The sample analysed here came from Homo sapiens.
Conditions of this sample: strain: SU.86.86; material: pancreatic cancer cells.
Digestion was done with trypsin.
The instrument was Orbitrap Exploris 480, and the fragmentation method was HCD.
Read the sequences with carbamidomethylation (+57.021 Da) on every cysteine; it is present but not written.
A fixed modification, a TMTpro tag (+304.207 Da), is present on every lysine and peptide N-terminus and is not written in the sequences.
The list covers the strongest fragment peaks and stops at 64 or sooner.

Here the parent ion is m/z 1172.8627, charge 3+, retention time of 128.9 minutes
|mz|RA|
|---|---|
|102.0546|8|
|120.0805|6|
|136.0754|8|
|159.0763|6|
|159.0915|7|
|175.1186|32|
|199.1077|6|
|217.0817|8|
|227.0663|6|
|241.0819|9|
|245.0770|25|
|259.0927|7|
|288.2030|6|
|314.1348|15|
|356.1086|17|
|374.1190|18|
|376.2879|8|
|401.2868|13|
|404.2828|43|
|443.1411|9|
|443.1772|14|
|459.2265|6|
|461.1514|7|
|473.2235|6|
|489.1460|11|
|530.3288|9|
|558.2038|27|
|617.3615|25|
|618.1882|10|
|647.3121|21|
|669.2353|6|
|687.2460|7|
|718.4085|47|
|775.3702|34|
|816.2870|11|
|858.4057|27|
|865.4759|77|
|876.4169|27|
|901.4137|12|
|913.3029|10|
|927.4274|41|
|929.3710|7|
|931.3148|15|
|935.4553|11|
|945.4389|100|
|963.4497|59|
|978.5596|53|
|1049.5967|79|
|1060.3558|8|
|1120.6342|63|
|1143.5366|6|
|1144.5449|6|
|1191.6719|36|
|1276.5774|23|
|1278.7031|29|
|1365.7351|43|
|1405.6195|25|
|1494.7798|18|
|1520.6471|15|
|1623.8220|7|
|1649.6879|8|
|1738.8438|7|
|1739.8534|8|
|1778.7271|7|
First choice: VY[Phospho]QTSPTDEDEEDEESSAAALFTSELLR [99%]
Chemical formula: C140[13C]7H228N33[15N]2O62P
Error: -0.4 ppm
Intensity explained: 89%
Protein: TRAF2 and NCK-interacting protein kinase (TNIK, Q9UKE5)
Protein positions: 981-1008
Species: Homo sapiens
Precursor neutral mass: 3515.566 Da
Residues the ladder does not order: P6-D8
Peak assignments: imm E 102.0546, imm F 120.0805, imm Y 136.0754, SA internal 159.0763, y1 175.1186, PT internal 199.1077, TD internal 217.0817, DE-H2O internal 227.0663, EE-H2O internal 241.0819, DE internal 245.0770, EE internal 259.0927, y2 288.2030, PTD internal 314.1348, EDE-H2O internal 356.1086, EDE internal 374.1190, a1 376.2879, y3 401.2868, b1 404.2828, PTDE internal 443.1772, TDED internal 461.1514, DEDE internal 489.1460, y4 530.3288, PTDED internal 558.2038, y5 617.3615, b2 647.3121, PTDEDE internal 687.2460, y6 718.4085, b3 775.3702, b4-H2O 858.4057, y7 865.4759, b4 876.4169, a5 935.4553, b5-H2O 945.4389, b5 963.4497, y8 978.5596, y9 1049.5967, y10 1120.6342, b7-H2O 1143.5366, b7-H2O isotope 1144.5449, y11 1191.6719, b8 1276.5774, y12 1278.7031, y13 1365.7351, b9 1405.6195, y14 1494.7798, b10 1520.6471, y15 1623.8220, b11 1649.6879, y16 1738.8438, y16 isotope 1739.8534, b12 1778.7271